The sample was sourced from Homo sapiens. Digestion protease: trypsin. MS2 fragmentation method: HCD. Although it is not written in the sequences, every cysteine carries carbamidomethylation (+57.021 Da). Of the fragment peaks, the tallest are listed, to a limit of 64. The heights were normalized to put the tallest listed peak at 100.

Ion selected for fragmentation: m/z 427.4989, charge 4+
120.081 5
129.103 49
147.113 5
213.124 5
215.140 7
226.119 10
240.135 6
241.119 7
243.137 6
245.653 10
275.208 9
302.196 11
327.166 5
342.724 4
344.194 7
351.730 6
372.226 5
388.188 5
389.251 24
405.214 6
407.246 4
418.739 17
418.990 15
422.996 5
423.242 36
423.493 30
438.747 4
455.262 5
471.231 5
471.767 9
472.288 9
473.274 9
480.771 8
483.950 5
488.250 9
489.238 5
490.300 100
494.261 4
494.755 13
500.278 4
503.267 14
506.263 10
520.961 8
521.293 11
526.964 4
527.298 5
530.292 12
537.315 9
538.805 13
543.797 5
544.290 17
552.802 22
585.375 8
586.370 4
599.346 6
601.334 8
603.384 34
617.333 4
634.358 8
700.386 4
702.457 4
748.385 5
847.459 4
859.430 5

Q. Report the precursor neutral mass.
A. 1705.966 Da = 4 × (m/z − 1.00728).

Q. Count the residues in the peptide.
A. Peptide length = 14 residues.

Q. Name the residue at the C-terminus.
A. Lysine (K).

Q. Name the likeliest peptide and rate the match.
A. KEFTKLEEVLTNKK (prob. 99%)

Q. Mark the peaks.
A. 147.113: y1; 275.208: y2; 389.251: y3; 490.300: y4; 245.653: y4(2+); 603.384: y5; 302.196: y5(2+); 702.457: y6; 351.730: y6(2+); 480.771: y8(2+); 537.315: y9(2+); 483.950: y12(3+); 526.964: y13(3+); 405.214: b3; 506.263: b4; 634.358: b5; 438.747: b7(2+); 503.267: b8(2+); 552.802: b9(2+); 520.961: b13(3+); 129.103: y1-18; 372.226: y3-17; 472.288: y4-18; 473.274: y4-17; 585.375: y5-18; 342.724: y6-18(2+); 407.246: y7-18(2+); 471.767: y8-18(2+); 240.135: b2-18; 241.119: b2-17; 388.188: b3-17; 488.250: b4-18; 489.238: b4-17; 617.333: b5-17; 494.261: b8-18(2+); 494.755: b8-17(2+); 543.797: b9-18(2+); 544.290: b9-17(2+); 422.996: precursor-18(4+); 423.242: precursor-17(4+); 215.140: internal-LT; 243.137: internal-LE; 344.194: internal-TNK; 120.081: Imm-F; 423.493: precursor-17(4+) M+1; 521.293: b13(3+) M+1; 527.298: y13(3+) M+1

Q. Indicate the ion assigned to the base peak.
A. m/z 490.300 corresponds to y4, i.e. the last 4 residues (TNKK), charge 1+.

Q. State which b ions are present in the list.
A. b3, b4, b5, b7, b8, b9 and b13.